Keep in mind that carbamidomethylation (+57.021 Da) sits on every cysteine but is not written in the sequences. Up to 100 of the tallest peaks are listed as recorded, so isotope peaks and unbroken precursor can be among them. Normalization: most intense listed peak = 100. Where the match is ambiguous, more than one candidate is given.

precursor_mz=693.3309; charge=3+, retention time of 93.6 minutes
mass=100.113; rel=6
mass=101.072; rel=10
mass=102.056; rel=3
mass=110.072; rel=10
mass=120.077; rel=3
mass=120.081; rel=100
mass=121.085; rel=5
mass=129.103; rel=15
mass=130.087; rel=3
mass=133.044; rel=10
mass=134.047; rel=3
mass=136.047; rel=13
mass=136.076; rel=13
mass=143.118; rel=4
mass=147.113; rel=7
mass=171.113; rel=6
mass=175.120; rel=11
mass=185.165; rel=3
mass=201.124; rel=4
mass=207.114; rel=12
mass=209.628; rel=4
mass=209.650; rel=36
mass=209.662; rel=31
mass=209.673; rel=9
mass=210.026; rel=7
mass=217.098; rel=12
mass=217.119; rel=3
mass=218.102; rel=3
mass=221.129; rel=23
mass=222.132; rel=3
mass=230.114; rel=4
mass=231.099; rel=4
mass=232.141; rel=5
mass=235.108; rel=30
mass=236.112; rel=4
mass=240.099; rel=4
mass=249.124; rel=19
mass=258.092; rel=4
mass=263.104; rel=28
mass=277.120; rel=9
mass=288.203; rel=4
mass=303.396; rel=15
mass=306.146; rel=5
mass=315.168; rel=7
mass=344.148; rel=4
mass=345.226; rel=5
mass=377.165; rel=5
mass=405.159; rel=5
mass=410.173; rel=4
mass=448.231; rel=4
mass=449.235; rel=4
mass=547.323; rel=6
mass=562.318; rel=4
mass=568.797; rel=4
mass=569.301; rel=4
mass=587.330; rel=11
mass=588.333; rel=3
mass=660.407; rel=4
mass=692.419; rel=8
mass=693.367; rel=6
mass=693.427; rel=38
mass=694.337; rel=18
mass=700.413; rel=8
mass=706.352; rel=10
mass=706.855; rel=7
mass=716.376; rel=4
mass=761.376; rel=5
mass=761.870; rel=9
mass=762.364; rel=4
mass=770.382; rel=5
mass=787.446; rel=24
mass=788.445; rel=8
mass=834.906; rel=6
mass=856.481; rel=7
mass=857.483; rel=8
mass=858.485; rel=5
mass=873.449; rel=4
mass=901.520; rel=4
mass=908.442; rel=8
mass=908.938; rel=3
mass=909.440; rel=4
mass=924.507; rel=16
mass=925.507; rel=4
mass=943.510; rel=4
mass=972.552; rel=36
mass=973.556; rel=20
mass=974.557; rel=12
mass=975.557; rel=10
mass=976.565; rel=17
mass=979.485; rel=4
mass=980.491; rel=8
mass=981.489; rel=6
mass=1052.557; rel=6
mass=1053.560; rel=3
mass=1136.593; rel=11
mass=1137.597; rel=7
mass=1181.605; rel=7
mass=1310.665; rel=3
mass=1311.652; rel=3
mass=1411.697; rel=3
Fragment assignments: 175.120 (y1 +R) | 232.141 (y2 +G) | 345.226 (y3 +I) | 587.330 (y5 +NQ) | 700.413 (y6 +I) | 787.446 (y7 +S) | 924.507 (y8 +H) | 1052.557 (y9 +Q) | 1181.605 (y10 +E) | 1411.697 (y12 +TE) | 706.352 (y12++) | 770.382 (y13++ +Q) | 834.906 (y14++ +E) | 908.442 (y15++ +F) | 263.104 (b2 +FD) | 410.173 (b3 +F) | 761.376 (y13-H2O++) | 761.870 (y13-NH3++) | 235.108 (a2) | 315.168 (int. SIN) | 101.072 (imm Q) | 102.056 (imm E) | 110.072 (imm H) | 120.081 (imm F) | 121.085 (imm F M+1) | 236.112 (a2 M+1) | 588.333 (y5 M+1) | 706.855 (y12++ M+1) | 788.445 (y7 M+1) | 908.938 (y15++ M+1) | 909.440 (y15++ M+2) | 925.507 (y8 M+1) | 1053.560 (y9 M+1)
Peptide: FDFEQTEEQHSINQIGR
Assignment confidence: high, 90%
Chemical formula: C89H132N26O32
Monoisotopic mass: 2076.9501 Da
Precursor mass error: +10.0 ppm
Intensity explained: 38%
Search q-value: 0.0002
From protein: N-sulfoglucosamine sulfohydrolase (Sgsh, Q9VE24)
Location: 135-151
Protein's organism: Drosophila melanogaster
Observed mass: 2076.971 Da
Stretches of unproven order: F1-D2, T6-E7, N13-Q14

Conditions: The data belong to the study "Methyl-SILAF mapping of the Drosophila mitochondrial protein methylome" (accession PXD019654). The biological material was derived from Drosophila melanogaster. Peptides were generated by digestion with trypsin. Peptide fragmentation: HCD.